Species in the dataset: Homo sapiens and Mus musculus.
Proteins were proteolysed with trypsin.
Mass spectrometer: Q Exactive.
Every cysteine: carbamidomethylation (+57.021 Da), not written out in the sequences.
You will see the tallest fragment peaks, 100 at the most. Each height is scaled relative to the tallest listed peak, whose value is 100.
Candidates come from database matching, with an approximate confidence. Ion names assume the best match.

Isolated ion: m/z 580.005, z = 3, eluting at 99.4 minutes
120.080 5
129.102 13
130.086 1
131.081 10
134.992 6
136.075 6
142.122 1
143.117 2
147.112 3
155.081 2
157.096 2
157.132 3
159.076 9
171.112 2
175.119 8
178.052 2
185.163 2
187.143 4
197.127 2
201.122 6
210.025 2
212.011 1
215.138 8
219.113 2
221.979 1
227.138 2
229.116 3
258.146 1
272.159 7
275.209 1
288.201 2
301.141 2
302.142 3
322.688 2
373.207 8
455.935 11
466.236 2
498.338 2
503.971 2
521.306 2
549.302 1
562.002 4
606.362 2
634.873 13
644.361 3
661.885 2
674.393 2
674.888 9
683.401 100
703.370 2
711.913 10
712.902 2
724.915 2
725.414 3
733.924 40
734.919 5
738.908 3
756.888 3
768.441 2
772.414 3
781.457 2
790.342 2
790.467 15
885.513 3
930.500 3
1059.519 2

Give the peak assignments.
175.119  y_1 +R
322.688  y_6^2
885.513  y_9 +LGA
521.306  y_10^2 +R
606.362  y_12^2 +GL
634.873  y_13^2 +G
683.401  y_14^2 +P
733.924  y_15^2 +T
790.467  y_16^2 +I
159.076  b_2 +SA
272.159  b_3 +I
373.207  b_4 +T
674.393  y_14-H2O^2
674.888  y_14-NH3^2
724.915  y_15-H2O^2
725.414  y_15-NH3^2
781.457  y_16-H2O^2
131.081  a_2
143.117  internal GL-CO
155.081  internal PG
171.112  internal GL
187.143  internal IT-CO
197.127  internal IT-H2O
215.138  internal IT

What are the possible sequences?
SAITPGGLRLGAPALTSR [very high]